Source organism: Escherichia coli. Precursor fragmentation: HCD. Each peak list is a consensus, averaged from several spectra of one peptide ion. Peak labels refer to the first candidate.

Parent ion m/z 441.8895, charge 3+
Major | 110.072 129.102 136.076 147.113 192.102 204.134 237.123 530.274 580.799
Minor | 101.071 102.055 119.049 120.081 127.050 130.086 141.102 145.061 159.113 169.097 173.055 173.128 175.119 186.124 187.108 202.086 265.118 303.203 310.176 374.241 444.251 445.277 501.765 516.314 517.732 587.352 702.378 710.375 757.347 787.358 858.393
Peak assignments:
y1-H2O	129.10
y1-NH3	130.09
imm. Y	136.08
y1	147.11
y2-H2O	186.12
y2-NH3	187.11
y2	204.13
a2	237.12
b2	265.12
y3	303.20
y4	374.24
y5	445.28
y10(2+)	501.77
y6	516.31
y11(2+)	530.27
y12(2+)	580.80
y7	587.35
y8	702.38
Best match: YTGNK[Carboxymethyl]DAAAAVGK
Est. probability: 0.99
Other candidates: n/a
PTMs: carboxymethylation on K5; Elemental formula: C56H90N16O21; Matched intensity: 68%; Cleavages seen: 11 of 12